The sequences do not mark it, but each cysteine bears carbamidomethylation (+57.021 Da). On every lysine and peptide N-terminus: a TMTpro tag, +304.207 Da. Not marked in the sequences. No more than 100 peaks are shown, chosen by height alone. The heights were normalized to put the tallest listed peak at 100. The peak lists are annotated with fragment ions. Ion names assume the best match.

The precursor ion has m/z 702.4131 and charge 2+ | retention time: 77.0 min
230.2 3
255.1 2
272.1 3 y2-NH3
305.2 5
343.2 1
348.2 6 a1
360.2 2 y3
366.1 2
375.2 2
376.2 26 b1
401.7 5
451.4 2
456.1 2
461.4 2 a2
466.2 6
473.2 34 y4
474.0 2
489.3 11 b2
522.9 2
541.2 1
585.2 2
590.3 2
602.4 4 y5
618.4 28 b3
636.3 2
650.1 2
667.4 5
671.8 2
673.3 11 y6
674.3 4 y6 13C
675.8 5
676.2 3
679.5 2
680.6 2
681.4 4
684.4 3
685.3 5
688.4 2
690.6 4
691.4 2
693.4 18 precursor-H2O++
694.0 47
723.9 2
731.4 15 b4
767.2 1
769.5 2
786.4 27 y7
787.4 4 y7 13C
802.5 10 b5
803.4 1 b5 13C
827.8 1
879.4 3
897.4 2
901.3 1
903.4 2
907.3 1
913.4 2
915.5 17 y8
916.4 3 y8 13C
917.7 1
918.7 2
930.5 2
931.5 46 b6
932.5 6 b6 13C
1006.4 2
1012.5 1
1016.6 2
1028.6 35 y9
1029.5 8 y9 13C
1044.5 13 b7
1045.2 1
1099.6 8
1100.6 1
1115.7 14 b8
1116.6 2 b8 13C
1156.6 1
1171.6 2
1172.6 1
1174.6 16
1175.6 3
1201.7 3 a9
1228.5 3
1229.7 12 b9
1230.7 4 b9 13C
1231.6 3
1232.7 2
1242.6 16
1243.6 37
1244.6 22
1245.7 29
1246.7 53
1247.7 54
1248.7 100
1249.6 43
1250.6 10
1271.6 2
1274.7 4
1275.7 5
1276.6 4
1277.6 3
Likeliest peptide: ALEIAELANR - secure, 99%
Molecular formula: C55[13C]7H107N15[15N]2O19; Monoisotopic mass: 1402.8105 Da; Cleavages seen: 9 of 9; Source protein: Adenosine deaminase (add, A0A291QEQ8); Species: Streptomyces formicae; Residues whose order the peaks leave open: none

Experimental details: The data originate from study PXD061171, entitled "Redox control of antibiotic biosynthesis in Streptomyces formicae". Sample species: Streptomyces formicae. Recorded for this sample: material: whole-cell biomass; medium: SFM agar; time: 5 days growth. Peptides were produced with trypsin as the protease. MS/MS on Orbitrap Eclipse, fragmentation by CID. Fragments were measured at unit resolution, so match them within 0.5 m/z.